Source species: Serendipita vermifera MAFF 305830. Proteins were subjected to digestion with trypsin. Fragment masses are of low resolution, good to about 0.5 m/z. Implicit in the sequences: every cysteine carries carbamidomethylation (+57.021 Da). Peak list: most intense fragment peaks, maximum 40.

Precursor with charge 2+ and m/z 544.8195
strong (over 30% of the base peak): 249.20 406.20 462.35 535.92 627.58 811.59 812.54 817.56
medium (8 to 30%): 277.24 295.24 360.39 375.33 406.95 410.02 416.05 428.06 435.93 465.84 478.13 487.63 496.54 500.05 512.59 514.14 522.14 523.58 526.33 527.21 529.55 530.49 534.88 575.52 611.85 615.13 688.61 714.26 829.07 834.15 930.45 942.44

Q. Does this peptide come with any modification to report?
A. None to report.

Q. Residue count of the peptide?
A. 10 residues.

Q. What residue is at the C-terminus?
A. Lysine [K].

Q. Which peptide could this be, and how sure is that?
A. GTIEIISDIK
Probability: 99%

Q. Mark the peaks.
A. 375.33 = y3 | 462.35 = y4 | 575.52 = y5 | 688.61 = y6 | 817.56 = y7 | 930.45 = y8 | 465.84 = y8++ | 627.58 = b6 | 942.44 = b9 | 811.59 = b8-H2O | 535.92 = parent-H2O++ | 812.54 = b8-H2O isotope